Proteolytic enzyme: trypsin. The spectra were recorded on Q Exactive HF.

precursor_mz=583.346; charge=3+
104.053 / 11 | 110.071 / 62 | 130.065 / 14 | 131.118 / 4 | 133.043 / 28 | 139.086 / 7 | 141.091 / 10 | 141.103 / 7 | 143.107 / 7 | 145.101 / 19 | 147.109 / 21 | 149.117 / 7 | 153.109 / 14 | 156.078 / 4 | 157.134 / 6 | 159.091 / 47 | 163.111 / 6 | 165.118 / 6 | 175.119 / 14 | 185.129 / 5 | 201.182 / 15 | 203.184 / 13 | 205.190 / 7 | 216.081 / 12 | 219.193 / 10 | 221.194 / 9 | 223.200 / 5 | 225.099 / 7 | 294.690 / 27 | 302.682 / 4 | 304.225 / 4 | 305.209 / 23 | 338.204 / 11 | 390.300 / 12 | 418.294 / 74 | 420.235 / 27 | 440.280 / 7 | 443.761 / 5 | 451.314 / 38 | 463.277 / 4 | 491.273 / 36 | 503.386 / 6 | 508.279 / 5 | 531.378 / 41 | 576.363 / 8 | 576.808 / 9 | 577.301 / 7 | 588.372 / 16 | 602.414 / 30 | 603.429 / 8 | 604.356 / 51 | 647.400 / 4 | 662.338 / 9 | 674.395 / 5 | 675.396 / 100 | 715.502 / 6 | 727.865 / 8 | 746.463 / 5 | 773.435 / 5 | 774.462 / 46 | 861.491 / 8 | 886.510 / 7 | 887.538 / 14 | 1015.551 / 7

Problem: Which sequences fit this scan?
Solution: [iTRAQ8plex]-DALAVIWSHK[iTRAQ8plex]
Posterior probability: 0.99

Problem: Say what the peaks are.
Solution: y(1) at 451.31, y(2) at 588.37, y(2)²⁺ at 294.69, y(3)²⁺ at 338.20, y(4) at 861.49, b(1) at 420.24, b(2) at 491.27, b(3) at 604.36, b(4) at 675.40, b(5) at 774.46, b(6) at 887.54, a(2) at 463.28, a(3) at 576.36, a(4) at 647.40, a(5) at 746.46, SH internal at 225.10, imm(H) at 110.07, imm(W) at 159.09, cleaved tag at 305.21

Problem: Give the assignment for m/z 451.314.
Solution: mz=451.314; ion=y(1); description=the last residue (K), charge 1+